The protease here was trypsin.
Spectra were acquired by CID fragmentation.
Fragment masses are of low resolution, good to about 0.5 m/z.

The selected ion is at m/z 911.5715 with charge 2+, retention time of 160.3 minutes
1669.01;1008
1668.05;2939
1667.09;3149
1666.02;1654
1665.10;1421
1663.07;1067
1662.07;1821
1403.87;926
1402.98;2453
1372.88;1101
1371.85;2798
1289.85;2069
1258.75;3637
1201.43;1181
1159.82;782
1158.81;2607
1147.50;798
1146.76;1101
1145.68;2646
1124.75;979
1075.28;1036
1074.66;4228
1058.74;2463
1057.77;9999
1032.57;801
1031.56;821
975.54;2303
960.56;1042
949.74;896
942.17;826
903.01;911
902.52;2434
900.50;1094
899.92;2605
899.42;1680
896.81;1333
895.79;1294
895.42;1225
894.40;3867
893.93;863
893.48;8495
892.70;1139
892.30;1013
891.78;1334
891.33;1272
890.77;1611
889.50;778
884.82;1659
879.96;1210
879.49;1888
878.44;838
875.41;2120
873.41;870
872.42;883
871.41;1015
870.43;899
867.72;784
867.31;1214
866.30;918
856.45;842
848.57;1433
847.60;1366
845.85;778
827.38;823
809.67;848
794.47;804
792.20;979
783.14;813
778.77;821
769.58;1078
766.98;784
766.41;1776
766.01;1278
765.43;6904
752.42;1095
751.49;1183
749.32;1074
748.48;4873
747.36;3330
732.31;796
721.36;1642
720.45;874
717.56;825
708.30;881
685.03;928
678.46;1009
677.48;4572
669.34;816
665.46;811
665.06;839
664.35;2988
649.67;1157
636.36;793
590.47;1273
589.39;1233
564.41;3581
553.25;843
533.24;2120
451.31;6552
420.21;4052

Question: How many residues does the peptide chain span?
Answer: A total of 11 residues.

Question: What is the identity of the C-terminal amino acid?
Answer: K = lysine.

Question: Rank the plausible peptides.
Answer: (tmtpro)-DIMTPLVALLK(tmtpro)
How sure: 0.99

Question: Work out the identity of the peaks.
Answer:
451.31 y1
564.41 y2
677.48 y3
748.48 y4
847.60 y5
960.56 y6
1057.77 y7
1158.81 y8
1289.85 y9
1402.98 y10
420.21 b1
533.24 b2
664.35 b3
765.43 b4
975.54 b6
1074.66 b7
1145.68 b8
1258.75 b9
1371.85 b10
747.36 b4-H2O
636.36 a3
902.52 p-H2O++
678.46 y3 13C
749.32 y4 13C
1058.74 y7 13C
1146.76 b8 13C
1159.82 y8 13C
1372.88 b10 13C
1403.87 y10 13C

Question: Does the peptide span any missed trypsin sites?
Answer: No site was missed.

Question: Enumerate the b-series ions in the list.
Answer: b1, b2, b3, b4, b6, b7, b8, b9 and b10.

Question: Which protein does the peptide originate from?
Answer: HEAT repeat-containing protein 3 (HEATR3, Q7Z4Q2), residues 122 to 132.